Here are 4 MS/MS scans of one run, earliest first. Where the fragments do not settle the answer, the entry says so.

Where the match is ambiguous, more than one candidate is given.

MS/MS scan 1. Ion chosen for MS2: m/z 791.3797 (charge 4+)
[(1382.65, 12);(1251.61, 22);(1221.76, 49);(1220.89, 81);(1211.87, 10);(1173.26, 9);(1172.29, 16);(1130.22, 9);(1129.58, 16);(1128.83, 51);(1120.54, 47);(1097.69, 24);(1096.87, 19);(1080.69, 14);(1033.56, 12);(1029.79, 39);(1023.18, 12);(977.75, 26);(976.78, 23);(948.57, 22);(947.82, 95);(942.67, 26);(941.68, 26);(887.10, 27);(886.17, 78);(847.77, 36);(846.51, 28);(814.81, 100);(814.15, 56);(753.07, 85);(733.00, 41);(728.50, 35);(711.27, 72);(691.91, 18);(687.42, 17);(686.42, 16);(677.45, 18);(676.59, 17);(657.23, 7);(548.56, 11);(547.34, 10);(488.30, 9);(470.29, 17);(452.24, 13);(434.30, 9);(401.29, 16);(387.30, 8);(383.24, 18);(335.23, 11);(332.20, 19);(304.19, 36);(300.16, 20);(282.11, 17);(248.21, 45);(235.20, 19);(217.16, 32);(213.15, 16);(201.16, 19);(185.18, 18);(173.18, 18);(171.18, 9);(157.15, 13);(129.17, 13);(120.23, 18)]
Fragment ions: Imm-F at 120.23, y1-H2O at 129.17, b2-H2O at 217.16, b2 at 235.20, y2 at 248.21, b3-H2O at 304.19, y4 at 434.30, y5 at 547.34, y6 at 676.59, y12(2+) at 677.45, y21(3+) at 753.07, y23(3+) at 814.81, y8 at 846.51, b17(2+) at 847.77, y16(2+) at 886.17, y27(3+) at 947.82, y19(2+) at 1029.79, y20(2+) at 1080.69, y21(2+) at 1128.83, y23(2+) at 1220.89
ID: FSSPDSTPSPTSSLSSEDKQ(deam)HLAVELADTK
Reliability: leaning, 80%
Runners-up: nothing close
Measured neutral mass: 3161.490 Da

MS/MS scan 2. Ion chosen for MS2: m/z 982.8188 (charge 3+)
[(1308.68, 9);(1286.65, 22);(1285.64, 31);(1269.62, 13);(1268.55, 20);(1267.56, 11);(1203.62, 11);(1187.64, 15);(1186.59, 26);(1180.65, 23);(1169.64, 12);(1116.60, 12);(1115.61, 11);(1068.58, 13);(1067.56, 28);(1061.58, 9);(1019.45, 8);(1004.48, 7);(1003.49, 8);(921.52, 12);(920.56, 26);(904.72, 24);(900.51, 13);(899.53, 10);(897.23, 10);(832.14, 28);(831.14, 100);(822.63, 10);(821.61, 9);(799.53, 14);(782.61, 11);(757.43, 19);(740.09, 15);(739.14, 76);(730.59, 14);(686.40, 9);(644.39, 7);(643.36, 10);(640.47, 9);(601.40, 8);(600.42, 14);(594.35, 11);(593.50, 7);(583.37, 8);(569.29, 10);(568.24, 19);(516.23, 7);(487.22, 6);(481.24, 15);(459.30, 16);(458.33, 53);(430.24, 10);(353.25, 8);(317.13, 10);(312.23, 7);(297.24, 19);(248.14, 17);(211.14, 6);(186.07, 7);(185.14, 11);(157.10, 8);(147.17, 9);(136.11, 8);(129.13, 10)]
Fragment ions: y1-H2O at 129.13, Imm-Y at 136.11, y1 at 147.17, y2 at 248.14, b3 at 317.13, b4 at 430.24, y4 at 458.33, b5 at 487.22, b6-NH3 at 583.37, b6 at 600.42, y6 at 643.36, y13(2+) at 739.14, y7 at 757.43, y14(2+) at 782.61, y15(2+) at 831.14, b9 at 900.51, y8 at 920.56, y8 M+1 at 921.52, y9 at 1067.56, y9 M+1 at 1068.58, b11 at 1116.60, b12-H2O at 1169.64, y10 at 1180.65, b13-H2O at 1268.55, y11 at 1308.68
ID: MGQLGLGNQ(deam)TDAVPSPAQIM(ox)YNGQPITK
Reliability: doubtful, 35%
Runners-up: MGQLGLGN(deam)QTDAVPSPAQIM(ox)YNGQPITK (doubtful, 30%); MGQLGLGNQTDAVPSPAQIM(ox)YNGQPITK as its M+1 isotope (doubtful, 20%)
Species: Mus musculus
Measured neutral mass: 2945.435 Da

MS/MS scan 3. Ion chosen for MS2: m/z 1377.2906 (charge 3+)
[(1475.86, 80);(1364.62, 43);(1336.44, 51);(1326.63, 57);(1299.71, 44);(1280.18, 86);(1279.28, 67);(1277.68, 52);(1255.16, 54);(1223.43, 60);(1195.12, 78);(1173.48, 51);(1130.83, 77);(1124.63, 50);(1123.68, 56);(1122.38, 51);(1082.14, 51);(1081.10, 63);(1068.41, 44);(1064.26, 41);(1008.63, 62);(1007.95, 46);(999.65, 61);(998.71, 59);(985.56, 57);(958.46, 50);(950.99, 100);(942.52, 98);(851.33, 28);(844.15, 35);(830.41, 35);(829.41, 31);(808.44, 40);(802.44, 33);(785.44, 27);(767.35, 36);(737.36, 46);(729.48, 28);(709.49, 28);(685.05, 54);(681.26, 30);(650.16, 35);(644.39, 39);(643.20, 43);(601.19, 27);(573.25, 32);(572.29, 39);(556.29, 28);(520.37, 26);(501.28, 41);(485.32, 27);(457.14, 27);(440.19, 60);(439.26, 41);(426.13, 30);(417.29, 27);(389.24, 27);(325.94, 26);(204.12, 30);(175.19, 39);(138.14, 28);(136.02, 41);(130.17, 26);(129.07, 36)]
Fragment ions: y1-H2O at 129.07, Imm-Y at 136.02, y3-H2O at 439.26, y3 at 457.14, y4 at 572.29, y5 at 643.20, b6 at 681.26, b13(2+) at 729.48, y7 at 829.41, b15(2+) at 844.15, y8 at 958.46, b18(2+) at 1007.95, b20(2+) at 1130.83, b21(2+) at 1195.12, b22(2+) at 1223.43
ID: DQGSRHDSEQDN(deam)SDNNTIFVQGLGENVTIESVADYFK
Reliability: doubtful, 25%
Runners-up: DQGSRHDSEQDNSDN(deam)NTIFVQGLGENVTIESVADYFK (doubtful, 20%); DQGSRHDSEQ(deam)DNSDNNTIFVQGLGENVTIESVADYFK (doubtful, 20%); DQ(deam)GSRHDSEQDNSDNNTIFVQGLGENVTIESVADYFK (doubtful, 15%)
Same sequence; the site is what is uncertain.
Measured neutral mass: 4128.850 Da

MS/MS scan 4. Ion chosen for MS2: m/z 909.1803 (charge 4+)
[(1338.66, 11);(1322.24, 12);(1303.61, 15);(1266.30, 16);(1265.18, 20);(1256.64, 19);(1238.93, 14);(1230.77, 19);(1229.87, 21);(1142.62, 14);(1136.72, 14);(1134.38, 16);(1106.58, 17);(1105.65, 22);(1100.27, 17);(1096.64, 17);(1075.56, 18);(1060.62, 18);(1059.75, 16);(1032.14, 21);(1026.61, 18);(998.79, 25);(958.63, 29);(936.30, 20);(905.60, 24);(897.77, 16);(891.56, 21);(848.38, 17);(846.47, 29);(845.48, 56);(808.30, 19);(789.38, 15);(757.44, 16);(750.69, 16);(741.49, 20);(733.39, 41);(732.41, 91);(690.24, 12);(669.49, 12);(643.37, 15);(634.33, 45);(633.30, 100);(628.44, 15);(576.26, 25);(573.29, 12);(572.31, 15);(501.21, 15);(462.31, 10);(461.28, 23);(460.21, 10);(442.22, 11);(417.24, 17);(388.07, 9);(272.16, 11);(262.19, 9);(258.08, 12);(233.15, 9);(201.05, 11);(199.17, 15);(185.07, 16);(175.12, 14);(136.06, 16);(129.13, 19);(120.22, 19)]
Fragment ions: no assignments
ID: no peptide assigned
Measured neutral mass: 3632.692 Da

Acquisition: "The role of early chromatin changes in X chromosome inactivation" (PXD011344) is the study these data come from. The sample under study is from Mus musculus. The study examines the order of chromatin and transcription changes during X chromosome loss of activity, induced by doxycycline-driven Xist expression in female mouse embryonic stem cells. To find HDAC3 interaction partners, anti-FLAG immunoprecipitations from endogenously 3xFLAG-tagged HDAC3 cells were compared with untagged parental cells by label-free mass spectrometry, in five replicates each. The sample: strain: TX1072 female embryonic stem cell line or derived clone; material: embryonic stem cell nuclear extract; extract: anti-FLAG immunoprecipitation, on-bead digest. Protease for the digest: trypsin. The measurements used Orbitrap Fusion as the mass spectrometer and HCD for fragmentation. Low-resolution MS/MS; allow 0.5 m/z on fragment masses.